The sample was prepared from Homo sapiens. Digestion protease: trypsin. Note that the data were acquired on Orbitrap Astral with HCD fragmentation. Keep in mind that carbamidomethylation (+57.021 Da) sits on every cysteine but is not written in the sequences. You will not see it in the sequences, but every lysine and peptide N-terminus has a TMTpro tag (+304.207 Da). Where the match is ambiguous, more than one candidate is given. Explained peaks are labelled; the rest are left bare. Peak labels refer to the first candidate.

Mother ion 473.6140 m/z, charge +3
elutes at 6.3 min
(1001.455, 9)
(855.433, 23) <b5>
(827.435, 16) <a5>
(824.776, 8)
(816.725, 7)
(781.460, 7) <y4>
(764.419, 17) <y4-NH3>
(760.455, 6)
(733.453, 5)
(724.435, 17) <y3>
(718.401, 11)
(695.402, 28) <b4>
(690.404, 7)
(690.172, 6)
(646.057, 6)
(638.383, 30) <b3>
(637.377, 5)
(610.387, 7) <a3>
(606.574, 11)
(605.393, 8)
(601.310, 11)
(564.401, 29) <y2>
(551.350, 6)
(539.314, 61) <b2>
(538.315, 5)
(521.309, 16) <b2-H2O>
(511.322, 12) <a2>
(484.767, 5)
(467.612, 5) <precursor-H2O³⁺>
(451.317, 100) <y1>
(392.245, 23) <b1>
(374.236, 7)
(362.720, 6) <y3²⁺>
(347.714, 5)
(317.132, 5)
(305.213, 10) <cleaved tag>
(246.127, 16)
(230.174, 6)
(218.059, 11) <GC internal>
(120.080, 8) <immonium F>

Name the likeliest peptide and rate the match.
SFVGCIK [90%] / SFVGCLK [10%]
Mass alone cannot separate the I and L versions.

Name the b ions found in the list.
b1, b2, b3, b4 and b5.

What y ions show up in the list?
y1, y2, y3 and y4.